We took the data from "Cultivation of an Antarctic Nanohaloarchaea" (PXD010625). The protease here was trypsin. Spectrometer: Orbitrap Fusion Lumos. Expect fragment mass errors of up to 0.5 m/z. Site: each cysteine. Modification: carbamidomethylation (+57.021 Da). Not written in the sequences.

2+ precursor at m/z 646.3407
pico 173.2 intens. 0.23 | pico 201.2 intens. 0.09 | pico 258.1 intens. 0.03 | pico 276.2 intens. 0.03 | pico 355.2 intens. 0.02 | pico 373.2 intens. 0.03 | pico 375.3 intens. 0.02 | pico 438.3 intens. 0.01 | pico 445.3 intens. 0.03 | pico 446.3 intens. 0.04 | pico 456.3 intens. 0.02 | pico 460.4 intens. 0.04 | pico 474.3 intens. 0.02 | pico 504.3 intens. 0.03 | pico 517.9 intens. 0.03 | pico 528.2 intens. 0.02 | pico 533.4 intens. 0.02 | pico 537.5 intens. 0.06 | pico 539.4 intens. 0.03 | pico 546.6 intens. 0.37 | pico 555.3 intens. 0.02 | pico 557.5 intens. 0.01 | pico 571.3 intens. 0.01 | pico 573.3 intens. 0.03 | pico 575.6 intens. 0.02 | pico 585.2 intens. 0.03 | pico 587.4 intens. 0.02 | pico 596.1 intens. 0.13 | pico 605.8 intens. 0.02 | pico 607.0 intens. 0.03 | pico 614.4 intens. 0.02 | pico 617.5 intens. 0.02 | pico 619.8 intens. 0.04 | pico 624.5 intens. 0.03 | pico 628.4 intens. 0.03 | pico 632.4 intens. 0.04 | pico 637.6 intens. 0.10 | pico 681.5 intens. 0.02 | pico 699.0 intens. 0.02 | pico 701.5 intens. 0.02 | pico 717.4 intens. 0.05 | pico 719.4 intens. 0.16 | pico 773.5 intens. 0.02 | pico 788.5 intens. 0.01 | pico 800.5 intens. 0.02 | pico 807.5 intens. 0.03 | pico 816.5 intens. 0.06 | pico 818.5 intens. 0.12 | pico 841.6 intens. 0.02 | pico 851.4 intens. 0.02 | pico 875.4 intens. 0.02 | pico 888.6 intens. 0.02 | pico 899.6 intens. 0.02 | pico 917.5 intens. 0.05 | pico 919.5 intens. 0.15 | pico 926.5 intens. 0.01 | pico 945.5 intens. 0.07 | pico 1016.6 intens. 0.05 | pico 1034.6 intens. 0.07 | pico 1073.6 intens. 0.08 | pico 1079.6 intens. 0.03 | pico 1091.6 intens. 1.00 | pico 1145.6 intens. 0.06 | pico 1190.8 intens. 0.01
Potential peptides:
1. TVGDTVSKEVEK (confidence 99%)
Calculated monoisotopic mass: 1290.6667 Da | Share of listed intensity explained: 75% | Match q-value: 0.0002 | Order not fixed by the main ion series: none
Fragment ions:
- 276.2: y2 +EK
- 375.3: y3 +V
- 504.3: y4 +E
- 632.4: y5 +K
- 719.4: y6 +S
- 818.5: y7 +V
- 919.5: y8 +T
- 460.4: y8^2
- 1034.6: y9 +D
- 517.9: y9^2
- 1091.6: y10 +G
- 546.6: y10^2
- 596.1: y11^2 +V
- 201.2: b2 +TV
- 373.2: b4 +GD
- 573.3: b6 +TV
- 788.5: b8 +SK
- 917.5: b9 +E
- 1145.6: b11 +VE
- 614.4: y5-H2O
- 701.5: y6-H2O
- 1073.6: y10-H2O
- 555.3: b6-H2O
- 173.2: a2
- 446.3: a5
- 637.6: parent-H2O^2